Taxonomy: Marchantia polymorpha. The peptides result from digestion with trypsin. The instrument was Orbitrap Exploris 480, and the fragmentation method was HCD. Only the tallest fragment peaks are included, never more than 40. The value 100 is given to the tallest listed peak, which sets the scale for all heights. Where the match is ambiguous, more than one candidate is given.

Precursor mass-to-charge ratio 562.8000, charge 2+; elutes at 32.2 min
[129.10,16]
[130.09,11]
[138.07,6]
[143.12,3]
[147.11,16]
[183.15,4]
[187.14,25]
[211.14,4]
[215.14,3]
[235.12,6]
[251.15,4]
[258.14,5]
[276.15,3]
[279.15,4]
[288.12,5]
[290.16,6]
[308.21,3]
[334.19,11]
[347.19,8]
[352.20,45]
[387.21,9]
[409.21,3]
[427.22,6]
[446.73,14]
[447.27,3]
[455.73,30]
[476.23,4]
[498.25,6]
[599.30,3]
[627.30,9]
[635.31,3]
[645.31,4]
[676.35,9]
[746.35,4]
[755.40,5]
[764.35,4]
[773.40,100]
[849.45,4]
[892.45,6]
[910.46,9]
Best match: TLHPLSEAEK
Assignment confidence: firm
Monoisotopic mass: 1123.5873 Da
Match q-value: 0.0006
Neutral mass: 1123.585 Da
Cleavage: one end was not made by the enzyme
Order not shown by the fragments: T1-L2, L5-S6
Ions assigned:
| m/z | ion |
|---|---|
| 147.11 | y1 +K |
| 276.15 | y2 +E |
| 347.19 | y3 +A |
| 476.23 | y4 +E |
| 676.35 | y6 +LS |
| 773.40 | y7 +P |
| 387.21 | y7²⁺ |
| 910.46 | y8 +H |
| 455.73 | y8²⁺ |
| 215.14 | b2 +TL |
| 352.20 | b3 +H |
| 849.45 | b8 |
| 129.10 | y1-H2O |
| 130.09 | y1-NH3 |
| 258.14 | y2-H2O |
| 755.40 | y7-H2O |
| 892.45 | y8-H2O |
| 446.73 | y8-H2O²⁺ |
| 334.19 | b3-H2O |
| 187.14 | a2 |
| 183.15 | int. PL-CO |
| 211.14 | int. PL |
| 235.12 | int. HP |
| 251.15 | int. LH |
| 288.12 | int. SEA |
| 427.22 | int. PLSE |
| 498.25 | int. PLSEA |
| 627.30 | int. PLSEAE |